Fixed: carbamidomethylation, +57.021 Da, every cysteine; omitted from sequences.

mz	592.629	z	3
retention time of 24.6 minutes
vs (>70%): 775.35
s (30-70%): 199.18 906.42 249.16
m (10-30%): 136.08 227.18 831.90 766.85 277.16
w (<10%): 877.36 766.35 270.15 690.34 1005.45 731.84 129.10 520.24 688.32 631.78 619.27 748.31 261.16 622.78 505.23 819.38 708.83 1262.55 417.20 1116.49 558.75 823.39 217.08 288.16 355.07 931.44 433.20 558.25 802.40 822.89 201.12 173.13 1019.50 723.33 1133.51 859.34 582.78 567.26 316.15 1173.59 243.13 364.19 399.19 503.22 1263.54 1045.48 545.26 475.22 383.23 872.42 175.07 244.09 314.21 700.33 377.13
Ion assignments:
377.13,y4
505.23,y5
619.27,y6
748.31,y7
877.36,y8
1005.45,y9
503.22,y9 2+
1133.51,y10
567.26,y10 2+
1262.55,y11
631.78,y11 2+
688.32,y12 2+
731.84,y13 2+
775.35,y14 2+
831.90,y15 2+
227.18,b2
314.21,b3
859.34,y8-H2O
1116.49,y10-NH3
558.25,y10-H2O 2+
558.75,y10-NH3 2+
622.78,y11-H2O 2+
723.33,y13-NH3 2+
766.35,y14-H2O 2+
766.85,y14-NH3 2+
822.89,y15-H2O 2+
823.39,y15-NH3 2+
383.23,b4-H2O
199.18,a2
173.13,int IS-CO
175.07,int SS
201.12,int IS
243.13,int IE
244.09,int EN
270.15,int ISS-H2O
288.16,int ISS
417.20,int SSIE
What it could be:
* IISSIEQKEENKGGED - confident, 99%
Protein match: 14-3-3 protein epsilon (YWHAE, P62258); Order not fixed by the main ion series: G13-D16

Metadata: Sampled organism(s): Homo sapiens. These are HCD spectra.